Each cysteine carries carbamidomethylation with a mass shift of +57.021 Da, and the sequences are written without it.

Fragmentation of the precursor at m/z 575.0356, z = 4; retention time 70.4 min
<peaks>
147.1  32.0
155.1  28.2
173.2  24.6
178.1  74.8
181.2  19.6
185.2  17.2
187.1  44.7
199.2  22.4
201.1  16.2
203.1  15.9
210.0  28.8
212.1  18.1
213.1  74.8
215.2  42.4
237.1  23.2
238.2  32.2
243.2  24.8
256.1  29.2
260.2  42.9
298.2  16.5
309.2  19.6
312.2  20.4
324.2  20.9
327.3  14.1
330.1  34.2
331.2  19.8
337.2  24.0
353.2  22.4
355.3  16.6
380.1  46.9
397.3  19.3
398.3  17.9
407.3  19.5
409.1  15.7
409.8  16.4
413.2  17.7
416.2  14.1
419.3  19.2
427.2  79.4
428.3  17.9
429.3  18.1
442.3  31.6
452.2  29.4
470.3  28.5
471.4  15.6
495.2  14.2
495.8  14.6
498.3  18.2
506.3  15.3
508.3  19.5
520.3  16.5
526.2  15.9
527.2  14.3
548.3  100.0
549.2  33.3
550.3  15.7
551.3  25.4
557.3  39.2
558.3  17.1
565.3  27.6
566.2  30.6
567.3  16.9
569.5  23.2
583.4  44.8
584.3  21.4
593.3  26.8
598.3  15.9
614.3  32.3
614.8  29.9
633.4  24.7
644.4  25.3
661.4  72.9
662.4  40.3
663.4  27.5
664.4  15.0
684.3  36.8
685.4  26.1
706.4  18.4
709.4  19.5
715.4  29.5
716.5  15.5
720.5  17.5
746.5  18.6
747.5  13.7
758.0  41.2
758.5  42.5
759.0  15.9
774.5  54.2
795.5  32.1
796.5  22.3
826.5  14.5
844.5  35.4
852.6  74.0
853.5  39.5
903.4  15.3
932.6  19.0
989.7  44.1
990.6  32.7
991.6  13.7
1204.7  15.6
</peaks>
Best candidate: GPTVDVDVPDVDVHGPDWHLK, probability 0.99
Mods: none
Bond coverage: 16 of 20
Precursor neutral mass: 2296.113 Da
Ions assigned:
  147.1 y1
  155.1 b2
  238.2 b3-H2O
  243.2 y2-NH3
  256.1 b3
  260.2 y2
  337.2 b4-H2O
  355.3 b4
  397.3 y3
  452.2 b5-H2O
  470.3 b5
  498.3 b10++
  551.3 b6-H2O
  565.3 y4-H2O
  569.5 b6
  583.4 y4
  584.3 y4 isotope
  684.3 b7
  709.4 y12++
  758.0 y13++
  795.5 y6
  852.6 y7
  853.5 y7 isotope
  989.7 y8
  990.6 y8 isotope

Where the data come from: Digestion enzyme: trypsin. The experiment used HCD for fragmentation. Expect fragment mass errors of up to 0.5 m/z.